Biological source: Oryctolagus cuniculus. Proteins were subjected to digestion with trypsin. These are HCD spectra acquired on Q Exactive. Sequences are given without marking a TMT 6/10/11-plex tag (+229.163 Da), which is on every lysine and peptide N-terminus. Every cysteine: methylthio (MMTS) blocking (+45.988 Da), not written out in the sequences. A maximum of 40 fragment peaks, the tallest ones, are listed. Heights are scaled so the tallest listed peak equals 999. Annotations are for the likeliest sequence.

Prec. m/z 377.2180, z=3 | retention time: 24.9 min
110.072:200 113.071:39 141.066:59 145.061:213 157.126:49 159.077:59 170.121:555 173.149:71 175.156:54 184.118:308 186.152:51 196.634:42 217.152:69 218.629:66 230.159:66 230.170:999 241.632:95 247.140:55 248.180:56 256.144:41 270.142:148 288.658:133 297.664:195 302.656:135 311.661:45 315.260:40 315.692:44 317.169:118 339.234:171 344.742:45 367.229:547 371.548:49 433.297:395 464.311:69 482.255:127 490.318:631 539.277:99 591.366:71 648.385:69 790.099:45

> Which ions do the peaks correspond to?
110.07 = imm H, 141.07 = int GT-H2O, 159.08 = int GT, 184.12 = b1^2, 217.15 = y2^2, 230.17 = tag ion, 241.63 = b2^2, 270.14 = b3^2, 311.66 = b4-H2O^2, 315.69 = y5-H2O^2, 339.23 = a1, 367.23 = b1, 433.30 = y2, 482.26 = b2, 490.32 = y3, 539.28 = b3, 591.37 = y4, 648.39 = y5

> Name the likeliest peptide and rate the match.
HDGTGGK (prob. 0.98)

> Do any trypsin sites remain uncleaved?
Zero.

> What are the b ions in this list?
b1, b2 and b3.

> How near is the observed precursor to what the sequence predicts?
The theoretical value, m/z 377.2170, yields a relative error of +2.5 ppm.